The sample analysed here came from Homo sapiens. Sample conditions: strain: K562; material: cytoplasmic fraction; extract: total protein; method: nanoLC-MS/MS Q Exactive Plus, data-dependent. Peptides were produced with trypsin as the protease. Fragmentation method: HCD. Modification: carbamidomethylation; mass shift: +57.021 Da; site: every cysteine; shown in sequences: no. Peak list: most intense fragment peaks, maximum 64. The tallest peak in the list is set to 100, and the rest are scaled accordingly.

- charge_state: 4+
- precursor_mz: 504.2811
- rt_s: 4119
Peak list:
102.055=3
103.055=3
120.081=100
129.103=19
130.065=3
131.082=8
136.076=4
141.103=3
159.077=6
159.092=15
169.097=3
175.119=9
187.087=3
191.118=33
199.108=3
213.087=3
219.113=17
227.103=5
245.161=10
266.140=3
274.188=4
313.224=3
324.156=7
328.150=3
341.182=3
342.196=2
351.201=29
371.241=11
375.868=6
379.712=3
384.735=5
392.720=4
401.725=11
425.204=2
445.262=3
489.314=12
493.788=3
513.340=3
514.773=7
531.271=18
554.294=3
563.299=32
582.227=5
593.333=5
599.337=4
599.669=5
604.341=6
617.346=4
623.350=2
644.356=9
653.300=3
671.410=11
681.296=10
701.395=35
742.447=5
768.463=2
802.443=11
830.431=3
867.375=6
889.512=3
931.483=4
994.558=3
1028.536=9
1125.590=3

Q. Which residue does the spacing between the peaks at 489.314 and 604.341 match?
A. The match is aspartate (D): gap 115.027, residue mass 115.027.

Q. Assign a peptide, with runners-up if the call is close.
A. FASASIKIAPPETPDSKVR
Estimated confidence: 99%

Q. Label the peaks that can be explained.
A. 120.081 immonium F, 701.395 y6, 191.118 a2, 563.299 y10^2+, 351.201 y6^2+, 219.113 b2, 489.314 y4, 802.443 y7, 401.725 y7^2+, 245.161 y4^2+, 175.119 y1, 1028.536 y9, 131.082 internal AS-CO, 514.773 y9^2+, 324.156 internal PPE, 375.868 y10^3+, 604.341 y5, 159.077 internal AS, 599.669 y17^3+ 13C, 227.103 internal PE, 274.188 y2, 392.720 y7-H2O^2+, 931.483 y8, 599.337 y17^3+, 141.103 internal AP-CO, 313.224 internal KIA, 445.262 b9^2+, 554.294 y10-H2O^2+, 213.087 internal PD, 889.512 b9, 1125.590 y10, 328.150 internal PET, 169.097 internal AP, 199.108 internal TP, 493.788 b10^2+, 102.055 immonium E, 425.204 internal PPET, 342.196 y6-H2O^2+

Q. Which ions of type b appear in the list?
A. b2, b9 and b10.